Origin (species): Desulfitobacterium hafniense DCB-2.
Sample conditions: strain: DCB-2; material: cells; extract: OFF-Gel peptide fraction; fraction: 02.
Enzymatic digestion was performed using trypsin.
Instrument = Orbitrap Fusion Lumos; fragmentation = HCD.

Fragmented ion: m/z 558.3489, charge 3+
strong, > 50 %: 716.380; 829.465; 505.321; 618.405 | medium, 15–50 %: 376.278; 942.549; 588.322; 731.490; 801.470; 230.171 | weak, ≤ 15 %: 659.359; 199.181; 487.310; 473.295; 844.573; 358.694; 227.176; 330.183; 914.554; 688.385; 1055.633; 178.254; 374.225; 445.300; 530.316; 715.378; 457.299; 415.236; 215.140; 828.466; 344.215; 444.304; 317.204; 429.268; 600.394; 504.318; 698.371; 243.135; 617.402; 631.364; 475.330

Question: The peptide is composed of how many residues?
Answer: It has 12 residues.

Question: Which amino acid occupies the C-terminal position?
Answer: It is lysine (K).

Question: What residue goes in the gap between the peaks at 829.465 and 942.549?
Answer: Peak-to-peak difference 113.084; matches leucine or isoleucine (L/I), residue mass 113.084.

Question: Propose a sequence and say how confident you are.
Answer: [+229.1629]-SGVDAGLLLLEK[+229.1629]
Confidence: 99%

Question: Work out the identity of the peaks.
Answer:
b6: 716.380
b7: 829.465
y2: 505.321
y3: 618.405
y1: 376.278
b8: 942.549
b4: 588.322
y4: 731.490
a7: 801.470
cleaved tag: 230.171
b5: 659.359
int. LL-CO: 199.181
y2-H2O: 487.310
b3: 473.295
y5: 844.573
int. LL: 227.176
a8: 914.554
a6: 688.385
b9: 1055.633
b2: 374.225
a3: 445.300
int. LE-CO: 215.140
b1: 317.204
y3-H2O: 600.394
b6-H2O: 698.371
int. LE: 243.135
a5: 631.364

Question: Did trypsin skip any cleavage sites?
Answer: Count: 0.

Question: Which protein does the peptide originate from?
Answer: Peptidase U62 modulator of DNA gyrase (Dhaf_4088, B8FT81), residues 201 to 212.

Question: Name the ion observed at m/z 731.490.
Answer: The peak at m/z 731.490 is y4: the last 4 residues (LLEK), charge 1+.